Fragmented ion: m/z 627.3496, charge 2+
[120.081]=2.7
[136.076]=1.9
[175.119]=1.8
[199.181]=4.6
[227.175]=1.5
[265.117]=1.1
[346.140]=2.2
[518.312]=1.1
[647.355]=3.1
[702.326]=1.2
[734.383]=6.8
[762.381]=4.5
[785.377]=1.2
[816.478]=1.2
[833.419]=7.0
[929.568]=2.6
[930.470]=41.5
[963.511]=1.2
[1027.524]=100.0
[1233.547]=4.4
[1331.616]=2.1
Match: LIPPADEVMLR
Estimated probability: 99%
Could also be: n/a
Calculated mass: 1252.6849 Da
Mass error: -0.2 ppm
Protein: RRP12-like protein (LOC113502798, A0A7E5WHR7)
Assignments:
175.119 y1 +R
518.312 y4 +VML
647.355 y5 +E
762.381 y6 +D
833.419 y7 +A
930.470 y8 +P
1027.524 y9 +P
227.175 b2 +LI
199.181 a2

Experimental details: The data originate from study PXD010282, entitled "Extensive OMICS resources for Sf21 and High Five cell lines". The study's record names Spodoptera frugiperda and Trichoplusia ni. The sample: strain: High Five; material: cells; extract: tryptic peptides, high pH reversed-phase prefractionated; method: MaxQuant Andromeda peak list, HCD FTMS. Proteins were subjected to digestion with trypsin. Peaks come from MaxQuant's processed lists, in which most multiply charged fragments are given as 1+.